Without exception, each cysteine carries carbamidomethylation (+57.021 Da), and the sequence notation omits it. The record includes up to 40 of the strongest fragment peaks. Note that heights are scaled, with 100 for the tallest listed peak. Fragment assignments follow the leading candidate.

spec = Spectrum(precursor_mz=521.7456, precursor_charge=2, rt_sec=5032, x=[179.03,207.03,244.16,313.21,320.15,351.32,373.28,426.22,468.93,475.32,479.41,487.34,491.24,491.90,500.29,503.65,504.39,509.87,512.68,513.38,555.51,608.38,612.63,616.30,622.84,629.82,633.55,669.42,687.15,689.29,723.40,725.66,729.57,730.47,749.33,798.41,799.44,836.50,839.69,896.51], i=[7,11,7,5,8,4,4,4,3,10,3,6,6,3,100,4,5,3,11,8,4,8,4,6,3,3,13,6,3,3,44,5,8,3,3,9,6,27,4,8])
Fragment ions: y6 723.40, y7 836.50, b1 207.03, precursor-H2O++ 512.68, y5 608.38, b7 896.51, b2 320.15, y3 351.32, b6 749.33, y4 479.41
Putative peptide: (carb)-YLDEQGFK, 80%; another sequence or form, 20%
Neutral mass: 1041.477 Da

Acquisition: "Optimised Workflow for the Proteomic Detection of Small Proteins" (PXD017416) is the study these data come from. The sample analysed here came from Bacillus subtilis subsp. subtilis str. 168. The protein sample was treated with trypsin for digestion. Peptide fragmentation: CID. The fragment scans are low resolution (about ±0.5 m/z).